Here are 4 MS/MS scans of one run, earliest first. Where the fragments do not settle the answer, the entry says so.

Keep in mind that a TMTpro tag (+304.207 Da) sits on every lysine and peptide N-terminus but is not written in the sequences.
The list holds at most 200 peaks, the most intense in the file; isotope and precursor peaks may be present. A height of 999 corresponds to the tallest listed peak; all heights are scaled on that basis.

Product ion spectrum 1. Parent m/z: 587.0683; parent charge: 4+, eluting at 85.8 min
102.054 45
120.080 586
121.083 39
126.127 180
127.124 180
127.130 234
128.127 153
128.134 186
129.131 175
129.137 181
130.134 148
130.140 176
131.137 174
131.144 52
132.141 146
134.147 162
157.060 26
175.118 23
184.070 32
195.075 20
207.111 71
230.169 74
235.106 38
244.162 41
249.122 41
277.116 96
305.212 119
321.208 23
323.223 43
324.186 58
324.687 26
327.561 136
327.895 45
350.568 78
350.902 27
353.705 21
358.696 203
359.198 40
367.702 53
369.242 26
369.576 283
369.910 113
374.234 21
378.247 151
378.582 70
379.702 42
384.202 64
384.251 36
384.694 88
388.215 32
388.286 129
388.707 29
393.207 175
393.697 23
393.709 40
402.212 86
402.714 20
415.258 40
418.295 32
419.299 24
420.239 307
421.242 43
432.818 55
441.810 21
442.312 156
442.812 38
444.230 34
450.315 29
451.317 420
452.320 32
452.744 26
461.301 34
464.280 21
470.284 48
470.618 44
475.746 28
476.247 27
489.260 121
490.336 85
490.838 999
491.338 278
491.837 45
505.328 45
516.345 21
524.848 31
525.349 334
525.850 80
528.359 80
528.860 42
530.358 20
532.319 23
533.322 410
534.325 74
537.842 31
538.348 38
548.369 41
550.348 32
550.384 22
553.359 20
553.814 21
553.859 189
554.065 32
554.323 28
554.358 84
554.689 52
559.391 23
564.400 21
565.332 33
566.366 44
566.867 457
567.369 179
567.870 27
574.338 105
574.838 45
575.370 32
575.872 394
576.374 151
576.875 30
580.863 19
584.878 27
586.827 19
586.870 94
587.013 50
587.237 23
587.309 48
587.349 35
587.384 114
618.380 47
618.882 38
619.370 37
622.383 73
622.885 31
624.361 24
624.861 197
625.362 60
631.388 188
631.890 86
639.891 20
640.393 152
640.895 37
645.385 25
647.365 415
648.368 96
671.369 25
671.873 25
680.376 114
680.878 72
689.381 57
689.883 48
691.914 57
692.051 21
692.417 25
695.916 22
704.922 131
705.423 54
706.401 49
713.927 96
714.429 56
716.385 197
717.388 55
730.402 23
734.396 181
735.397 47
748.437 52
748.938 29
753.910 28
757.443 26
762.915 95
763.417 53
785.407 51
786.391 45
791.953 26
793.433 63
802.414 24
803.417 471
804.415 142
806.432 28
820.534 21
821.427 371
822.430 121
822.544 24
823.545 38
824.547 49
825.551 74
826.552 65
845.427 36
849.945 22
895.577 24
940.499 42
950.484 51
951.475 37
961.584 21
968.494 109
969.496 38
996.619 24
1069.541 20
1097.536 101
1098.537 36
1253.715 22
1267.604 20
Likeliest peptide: DLNSSFETS(ph)PKK, 99%
Error: -2.4 ppm; Matched intensity: 64%; Cleavages seen: 11 of 11
Ions assigned: 451.317 = y1 +K; 442.312 = y2^2 +K; 490.838 = y3^2 +P; 327.561 = y3^3; 574.338 = y4^2 +S(ph); 624.861 = y5^2 +T; 689.381 = y6^2 +E; 762.915 = y7^2 +F; 806.432 = y8^2 +S; 849.945 = y9^2 +S; 420.239 = b1 +D; 533.322 = b2 +L; 647.365 = b3 +N; 734.396 = b4 +S; 821.427 = b5 +S; 968.494 = b6 +F; 1097.536 = b7 +E; 525.349 = y4-98^2; 565.332 = y4-18^2; 575.872 = y5-98^2; 640.393 = y6-98^2; 680.376 = y6-18^2; 713.927 = y7-98^2; 753.910 = y7-18^2; 757.443 = y8-98^2; 716.385 = b4-18; 803.417 = b5-18; 950.484 = b6-18; 951.475 = b6-17; 1267.604 = b9-98; 505.328 = a2; 619.370 = a3; 706.401 = a4; 793.433 = a5; 940.499 = a6; 1069.541 = a7; 207.111 = int SF-28; 235.106 = int SF; 249.122 = int FE-28; 277.116 = int FE; 530.358 = int PK; 102.054 = imm(E); 120.080 = imm(F); 305.212 = cleaved tag; 126.127 = tag reporter; 127.124 = tag reporter; 127.130 = tag reporter; 128.127 = tag reporter; 128.134 = tag reporter; 129.131 = tag reporter; 129.137 = tag reporter; 130.134 = tag reporter; 130.140 = tag reporter; 131.137 = tag reporter; 131.144 = tag reporter; 132.141 = tag reporter; 134.147 = tag reporter; 121.083 = imm(F) isotope; 327.895 = y3^3 isotope; 421.242 = b1 isotope; 442.812 = y2^2 isotope; 452.320 = y1 isotope; 491.338 = y3^2 isotope; 491.837 = y3^2 2nd isotope; 525.850 = y4-98^2 isotope; 534.325 = b2 isotope; 574.838 = y4^2 isotope; 576.374 = y5-98^2 isotope; 576.875 = y5-98^2 2nd isotope; 625.362 = y5^2 isotope; 640.895 = y6-98^2 isotope; 648.368 = b3 isotope; 680.878 = y6-18^2 isotope; 689.883 = y6^2 isotope; 714.429 = y7-98^2 isotope; 717.388 = b4-18 isotope; 735.397 = b4 isotope; 763.417 = y7^2 isotope; 804.415 = b5-18 isotope; 822.430 = b5 isotope; 969.496 = b6 isotope; 1098.537 = b7 isotope

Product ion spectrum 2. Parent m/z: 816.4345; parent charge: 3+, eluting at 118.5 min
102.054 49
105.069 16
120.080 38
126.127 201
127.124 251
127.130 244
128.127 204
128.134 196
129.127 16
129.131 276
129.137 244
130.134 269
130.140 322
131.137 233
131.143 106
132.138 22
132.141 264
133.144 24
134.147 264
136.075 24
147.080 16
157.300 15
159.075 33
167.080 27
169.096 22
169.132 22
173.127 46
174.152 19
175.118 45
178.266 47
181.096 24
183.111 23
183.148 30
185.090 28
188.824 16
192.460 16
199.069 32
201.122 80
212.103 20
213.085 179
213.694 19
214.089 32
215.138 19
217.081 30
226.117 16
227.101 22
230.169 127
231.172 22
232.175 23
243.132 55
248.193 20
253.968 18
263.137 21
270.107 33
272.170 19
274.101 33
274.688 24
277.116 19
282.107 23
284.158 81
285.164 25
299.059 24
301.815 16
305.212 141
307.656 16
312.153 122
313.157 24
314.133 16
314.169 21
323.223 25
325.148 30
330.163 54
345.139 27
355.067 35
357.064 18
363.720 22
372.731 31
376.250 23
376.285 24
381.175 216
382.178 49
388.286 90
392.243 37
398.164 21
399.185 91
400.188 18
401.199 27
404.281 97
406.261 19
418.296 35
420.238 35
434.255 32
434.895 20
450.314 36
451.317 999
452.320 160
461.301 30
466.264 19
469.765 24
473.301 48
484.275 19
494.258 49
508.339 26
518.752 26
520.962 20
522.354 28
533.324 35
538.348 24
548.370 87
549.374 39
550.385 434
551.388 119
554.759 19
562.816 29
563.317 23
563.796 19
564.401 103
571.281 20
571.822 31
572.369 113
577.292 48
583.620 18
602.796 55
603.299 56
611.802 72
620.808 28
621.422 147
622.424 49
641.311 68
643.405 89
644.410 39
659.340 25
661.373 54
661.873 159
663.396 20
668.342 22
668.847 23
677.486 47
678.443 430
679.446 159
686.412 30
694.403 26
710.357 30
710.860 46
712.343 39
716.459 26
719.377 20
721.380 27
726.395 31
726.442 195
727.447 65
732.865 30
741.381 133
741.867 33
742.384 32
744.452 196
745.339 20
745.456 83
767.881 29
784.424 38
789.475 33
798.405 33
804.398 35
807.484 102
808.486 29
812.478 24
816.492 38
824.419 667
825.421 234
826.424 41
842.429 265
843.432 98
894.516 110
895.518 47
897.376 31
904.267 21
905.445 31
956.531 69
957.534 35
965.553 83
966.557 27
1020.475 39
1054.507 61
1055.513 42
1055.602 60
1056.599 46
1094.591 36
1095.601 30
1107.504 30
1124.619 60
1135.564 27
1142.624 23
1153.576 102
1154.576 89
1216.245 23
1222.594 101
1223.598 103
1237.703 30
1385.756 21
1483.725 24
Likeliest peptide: VS(ph)VATPDVSLEASEGAVK, 98%
Error: -1.5 ppm; Matched intensity: 71%; Cleavages seen: 14 of 17
Ions assigned: 451.317 = y1 +K; 550.385 = y2 +V; 621.422 = y3 +A; 678.443 = y4 +G; 807.484 = y5 +E; 894.516 = y6 +S; 965.553 = y7 +A; 1094.591 = y8 +E; 404.281 = b1 +V; 571.281 = b2 +S(ph); 741.381 = b4 +VA; 842.429 = b5 +T; 1054.507 = b7 +PD; 1153.576 = b8 +V; 789.475 = y5-18; 473.301 = b2-98; 572.369 = b3-98; 643.405 = b4-98; 744.452 = b5-98; 824.419 = b5-18; 956.531 = b7-98; 1055.602 = b8-98; 1135.564 = b8-18; 1142.624 = b9-98; 1222.594 = b9-18; 376.285 = a1; 159.075 = int AS; 173.127 = int SL-28; 183.111 = int SL-18; 185.090 = int PD-28; 199.069 = int SE-18; 201.122 = int SL; 213.085 = int PD; 215.138 = int LE-28; 217.081 = int SE; 243.132 = int LE; 274.101 = int SEG; 312.153 = int PDV; 314.133 = int TPD; 314.169 = int LEA; 330.163 = int SLE; 345.139 = int ASEG; 399.185 = int PDVS; 401.199 = int SLEA; 641.311 = int PDVSLE; 102.054 = imm(E); 305.212 = cleaved tag; 126.127 = tag reporter; 127.124 = tag reporter; 127.130 = tag reporter; 128.127 = tag reporter; 128.134 = tag reporter; 129.127 = tag reporter; 129.131 = tag reporter; 129.137 = tag reporter; 130.134 = tag reporter; 130.140 = tag reporter; 131.137 = tag reporter; 131.143 = tag reporter; 132.138 = tag reporter; 132.141 = tag reporter; 133.144 = tag reporter; 134.147 = tag reporter; 214.089 = int PD isotope; 313.157 = int PDV isotope; 400.188 = int PDVS isotope; 452.320 = y1 isotope; 551.388 = y2 isotope; 622.424 = y3 isotope; 644.410 = b4-98 isotope; 679.446 = y4 isotope; 742.384 = b4 isotope; 745.456 = b5-98 isotope; 808.486 = y5 isotope; 825.421 = b5-18 isotope; 826.424 = b5-18 2nd isotope; 843.432 = b5 isotope; 895.518 = y6 isotope; 957.534 = b7-98 isotope; 966.557 = y7 isotope; 1055.513 = b7 isotope; 1056.599 = b8-98 isotope; 1095.601 = y8 isotope; 1154.576 = b8 isotope; 1223.598 = b9-18 isotope

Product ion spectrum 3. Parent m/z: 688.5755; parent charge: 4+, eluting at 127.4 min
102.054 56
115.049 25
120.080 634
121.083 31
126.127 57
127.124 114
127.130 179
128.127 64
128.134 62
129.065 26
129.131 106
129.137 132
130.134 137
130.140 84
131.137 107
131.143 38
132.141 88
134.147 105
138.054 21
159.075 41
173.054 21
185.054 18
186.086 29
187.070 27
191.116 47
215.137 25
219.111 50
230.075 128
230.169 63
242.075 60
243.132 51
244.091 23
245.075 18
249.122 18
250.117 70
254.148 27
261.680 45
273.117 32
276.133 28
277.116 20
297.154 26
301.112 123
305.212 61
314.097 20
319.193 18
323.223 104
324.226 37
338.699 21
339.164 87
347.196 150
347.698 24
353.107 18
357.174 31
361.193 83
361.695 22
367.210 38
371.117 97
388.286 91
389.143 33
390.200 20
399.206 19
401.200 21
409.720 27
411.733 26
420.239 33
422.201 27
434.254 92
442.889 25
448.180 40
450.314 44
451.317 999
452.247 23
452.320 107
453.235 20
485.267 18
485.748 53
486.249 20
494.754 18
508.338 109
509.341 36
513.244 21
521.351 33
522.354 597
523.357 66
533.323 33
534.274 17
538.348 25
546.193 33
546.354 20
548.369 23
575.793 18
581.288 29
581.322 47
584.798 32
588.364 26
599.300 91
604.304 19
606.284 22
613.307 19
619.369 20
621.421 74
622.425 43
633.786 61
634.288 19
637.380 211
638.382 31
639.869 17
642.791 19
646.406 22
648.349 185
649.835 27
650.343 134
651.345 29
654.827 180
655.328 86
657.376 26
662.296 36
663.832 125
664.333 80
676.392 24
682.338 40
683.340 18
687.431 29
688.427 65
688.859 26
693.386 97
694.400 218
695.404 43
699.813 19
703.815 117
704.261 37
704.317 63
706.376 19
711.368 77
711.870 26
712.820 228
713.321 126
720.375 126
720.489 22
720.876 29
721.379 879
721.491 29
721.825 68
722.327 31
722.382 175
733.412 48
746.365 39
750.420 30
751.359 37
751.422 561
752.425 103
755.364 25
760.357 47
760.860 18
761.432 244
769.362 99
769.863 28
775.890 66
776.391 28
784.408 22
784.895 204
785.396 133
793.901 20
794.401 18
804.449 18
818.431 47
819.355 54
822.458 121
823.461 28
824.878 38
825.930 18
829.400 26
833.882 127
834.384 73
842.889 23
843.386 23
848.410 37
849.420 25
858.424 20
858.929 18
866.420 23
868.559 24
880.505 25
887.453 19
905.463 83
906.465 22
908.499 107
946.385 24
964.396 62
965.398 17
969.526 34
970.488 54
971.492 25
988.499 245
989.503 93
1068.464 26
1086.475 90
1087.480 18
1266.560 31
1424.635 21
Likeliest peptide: EFS(ph)APST(ph)PTGTLEFAGGDAK, 85% or EFS(ph)APSTPT(ph)GTLEFAGGDAK, 5%
The doubt is over which residue is modified.
Error: -0.3 ppm; Matched intensity: 54%; Cleavages seen: 11 of 19
Ions assigned (best match): 451.317 = y1 +K; 522.354 = y2 +A; 261.680 = y2^2; 637.380 = y3 +D; 319.193 = y3^2; 694.400 = y4 +G; 751.422 = y5 +G; 822.458 = y6 +A; 411.733 = y6^2; 969.526 = y7 +F; 485.267 = y7^2; 784.408 = y13^2; 434.254 = b1 +E; 581.322 = b2 +F; 819.355 = b4 +S(ph)A; 619.369 = y3-18; 676.392 = y4-18; 338.699 = y4-18^2; 733.412 = y5-18; 367.210 = y5-18^2; 804.449 = y6-18; 825.930 = y14-98^2; 650.343 = b3-98; 721.379 = b4-98; 818.431 = b5-98; 905.463 = b6-98; 1086.475 = b7-98; 115.049 = int GG; 129.065 = int AG; 159.075 = int TG; 173.054 = int GD; 186.086 = int AGG; 187.070 = int DA; 191.116 = int FA-28; 215.137 = int TL; 219.111 = int FA; 230.075 = int GGD; 243.132 = int LE; 244.091 = int GDA; 249.122 = int EF-28; 276.133 = int FAG; 277.116 = int EF; 301.112 = int AGGD; 357.174 = int PTGT; 390.200 = int LEF; 401.200 = int GTLE; 599.300 = int PTGTLE; 102.054 = imm(E); 120.080 = imm(F); 305.212 = cleaved tag; 126.127 = tag reporter; 127.124 = tag reporter; 127.130 = tag reporter; 128.127 = tag reporter; 128.134 = tag reporter; 129.131 = tag reporter; 129.137 = tag reporter; 130.134 = tag reporter; 130.140 = tag reporter; 131.137 = tag reporter; 131.143 = tag reporter; 132.141 = tag reporter; 134.147 = tag reporter; 121.083 = imm(F) isotope; 452.320 = y1 isotope; 523.357 = y2 isotope; 638.382 = y3 isotope; 651.345 = b3-98 isotope; 695.404 = y4 isotope; 752.425 = y5 isotope; 823.461 = y6 isotope; 906.465 = b6-98 isotope; 1087.480 = b7-98 isotope

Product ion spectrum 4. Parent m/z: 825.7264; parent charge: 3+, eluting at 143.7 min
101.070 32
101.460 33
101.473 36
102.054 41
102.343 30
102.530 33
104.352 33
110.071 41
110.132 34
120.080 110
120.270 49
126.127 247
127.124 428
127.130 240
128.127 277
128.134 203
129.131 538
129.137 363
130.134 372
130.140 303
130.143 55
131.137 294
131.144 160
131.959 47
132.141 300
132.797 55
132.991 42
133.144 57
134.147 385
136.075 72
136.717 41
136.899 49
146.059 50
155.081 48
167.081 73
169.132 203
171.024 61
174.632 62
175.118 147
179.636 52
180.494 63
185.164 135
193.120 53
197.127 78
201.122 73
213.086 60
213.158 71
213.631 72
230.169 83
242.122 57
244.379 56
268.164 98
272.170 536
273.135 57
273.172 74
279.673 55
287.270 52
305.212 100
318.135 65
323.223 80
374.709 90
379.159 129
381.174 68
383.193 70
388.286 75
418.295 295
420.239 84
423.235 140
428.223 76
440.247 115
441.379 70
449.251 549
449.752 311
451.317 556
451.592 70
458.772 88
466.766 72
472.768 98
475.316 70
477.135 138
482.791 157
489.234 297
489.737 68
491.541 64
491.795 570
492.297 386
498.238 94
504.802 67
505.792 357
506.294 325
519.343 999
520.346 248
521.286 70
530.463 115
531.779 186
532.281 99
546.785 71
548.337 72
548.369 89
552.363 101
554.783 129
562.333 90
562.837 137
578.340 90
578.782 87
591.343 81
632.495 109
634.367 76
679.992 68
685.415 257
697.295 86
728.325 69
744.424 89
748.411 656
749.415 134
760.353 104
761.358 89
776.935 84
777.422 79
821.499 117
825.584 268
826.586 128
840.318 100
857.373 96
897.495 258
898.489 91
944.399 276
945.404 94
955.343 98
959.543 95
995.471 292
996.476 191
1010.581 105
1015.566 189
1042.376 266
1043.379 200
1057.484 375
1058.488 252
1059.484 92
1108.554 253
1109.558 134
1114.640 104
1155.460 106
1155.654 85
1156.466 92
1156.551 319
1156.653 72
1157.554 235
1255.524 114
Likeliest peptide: LTPS(ph)PDIIVLSDNEASS(ph)PR, 80% or LTPS(ph)PDIIVLSDNEAS(ph)SPR, 20%
The doubt is over which residue is modified.
Ions assigned (best match): 175.118 = y1 +R; 272.170 = y2 +P; 840.318 = y7; 955.343 = y8 +D; 1042.376 = y9 +S; 1155.460 = y10 +L; 418.295 = b1 +L; 519.343 = b2 +T; 995.471 = b6; 1108.554 = b7 +I; 428.223 = y4-98; 857.373 = y8-98; 944.399 = y9-98; 1057.484 = y10-98; 1156.551 = y11-98; 578.782 = y11-98^2; 685.415 = b4-98; 897.495 = b6-98; 1010.581 = b7-98; 477.135 = int PS(ph)PD; 102.054 = imm(E); 305.212 = cleaved tag; 126.127 = tag reporter; 127.124 = tag reporter; 127.130 = tag reporter; 128.127 = tag reporter; 128.134 = tag reporter; 129.131 = tag reporter; 129.137 = tag reporter; 130.134 = tag reporter; 130.140 = tag reporter; 130.143 = tag reporter; 131.137 = tag reporter; 131.144 = tag reporter; 132.141 = tag reporter; 133.144 = tag reporter; 134.147 = tag reporter; 273.172 = y2 isotope; 520.346 = b2 isotope; 945.404 = y9-98 isotope; 996.476 = b6 isotope; 1043.379 = y9 isotope; 1058.488 = y10-98 isotope; 1059.484 = y10-98 2nd isotope; 1109.558 = b7 isotope; 1156.466 = y10 isotope; 1157.554 = y11-98 isotope

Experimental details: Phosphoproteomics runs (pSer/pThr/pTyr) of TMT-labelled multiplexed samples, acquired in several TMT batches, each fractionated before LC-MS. Conditions of this sample: fraction: 5. The proteins had been digested by trypsin. Tandem mass spectra were obtained by HCD.